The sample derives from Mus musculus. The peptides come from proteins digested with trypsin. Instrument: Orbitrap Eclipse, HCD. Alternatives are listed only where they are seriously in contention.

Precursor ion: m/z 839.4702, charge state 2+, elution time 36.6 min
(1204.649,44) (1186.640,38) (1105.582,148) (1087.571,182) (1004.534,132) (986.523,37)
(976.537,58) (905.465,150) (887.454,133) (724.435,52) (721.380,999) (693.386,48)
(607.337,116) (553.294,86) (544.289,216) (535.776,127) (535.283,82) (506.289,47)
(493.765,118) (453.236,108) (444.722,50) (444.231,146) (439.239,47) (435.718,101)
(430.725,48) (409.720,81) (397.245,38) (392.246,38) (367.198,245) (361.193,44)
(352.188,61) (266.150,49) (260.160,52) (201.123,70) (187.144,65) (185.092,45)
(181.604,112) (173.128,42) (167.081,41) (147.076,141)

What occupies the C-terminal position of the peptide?
The residue is glutamine (Q).

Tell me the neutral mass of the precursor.
Computed: 1676.926 Da. Method: (m/z − 1.00728) × 2.

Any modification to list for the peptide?
Yes. Modification list: a TMTpro tag on the N-terminus.

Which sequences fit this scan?
1) [+304.2071]-SNTNPSVTVITIQ	99%

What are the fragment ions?
147.076 -> y(1) +Q, 260.160 -> y(2) +I, 392.246 -> b(1) +[+304.2071]-S, 506.289 -> b(2) +N, 607.337 -> b(3) +T, 721.380 -> b(4) +N, 905.465 -> b(6) +PS, 1004.534 -> b(7) +V, 1105.582 -> b(8) +T, 1204.649 -> b(9) +V, 887.454 -> b(6)-H2O, 986.523 -> b(7)-H2O, 1087.571 -> b(8)-H2O, 1186.640 -> b(9)-H2O, 693.386 -> a(4), 976.537 -> a(7), 167.081 -> internal PS-H2O, 173.128 -> internal VT-CO, 185.092 -> internal PS, 201.123 -> internal VT